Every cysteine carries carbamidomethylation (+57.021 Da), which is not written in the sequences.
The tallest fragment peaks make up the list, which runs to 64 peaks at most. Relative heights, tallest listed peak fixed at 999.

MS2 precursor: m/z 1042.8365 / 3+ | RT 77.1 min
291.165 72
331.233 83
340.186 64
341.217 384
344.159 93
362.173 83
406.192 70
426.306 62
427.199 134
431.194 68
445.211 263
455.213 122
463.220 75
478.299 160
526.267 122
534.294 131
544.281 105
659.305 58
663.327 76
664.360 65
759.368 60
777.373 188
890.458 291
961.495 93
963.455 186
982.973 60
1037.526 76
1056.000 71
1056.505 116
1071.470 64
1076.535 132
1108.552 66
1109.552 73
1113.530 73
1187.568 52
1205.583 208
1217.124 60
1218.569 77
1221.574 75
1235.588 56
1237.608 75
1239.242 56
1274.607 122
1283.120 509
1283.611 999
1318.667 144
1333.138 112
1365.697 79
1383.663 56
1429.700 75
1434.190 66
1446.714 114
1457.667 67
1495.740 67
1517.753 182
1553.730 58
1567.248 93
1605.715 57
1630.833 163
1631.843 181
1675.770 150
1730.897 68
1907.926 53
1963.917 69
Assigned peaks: 331.233 = y3 +LAK, 478.299 = y4 +F, 664.360 = y6 +AD, 890.458 = y8 +PE, 961.495 = y9 +A, 1108.552 = y10 +F, 1237.608 = y11 +E, 1365.697 = y12 +K, 1963.917 = y17, 1056.000 = y18^2+ +F, 1113.530 = y19^2+ +D, 1283.120 = y22^2+ +PLE, 362.173 = b3 +LM(ox)T, 463.220 = b4 +T, 1274.607 = y22-NH3^2+, 344.159 = b3-H2O, 445.211 = b4-H2O, 544.281 = b5-H2O, 340.186 = int(PLE), 455.213 = int(PLED), 659.305 = int(PLEDFG), 1056.505 = y18^2+ iso1, 1109.552 = y10 iso1, 1283.611 = y22^2+ iso1
Matches:
  LM(ox)TTVPLEDFGPWEEKEFAPEADFLAK [almost certain, 99%]
Mods: oxidation on M2
Formula: C145H212N30O45S
Matched intensity: 48%
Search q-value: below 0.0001
Protein's organism: Phaeodactylum tricornutum
Observed mass: 3125.488 Da
Residues whose order the peaks leave open: L1-T3, P6-E8, G11-E15, P20-E21, A22-D23, L25-K27

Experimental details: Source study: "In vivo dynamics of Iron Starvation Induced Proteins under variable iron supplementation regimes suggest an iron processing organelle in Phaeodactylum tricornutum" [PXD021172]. Biological source: Phaeodactylum tricornutum. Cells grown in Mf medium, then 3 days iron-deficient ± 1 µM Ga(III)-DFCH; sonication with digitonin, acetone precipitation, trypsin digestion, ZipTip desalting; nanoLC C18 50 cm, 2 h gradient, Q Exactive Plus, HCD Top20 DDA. Recorded for this sample: material: cells. Proteolysis was carried out with trypsin. The mass spectrometer used for acquisition was Q Exactive Plus.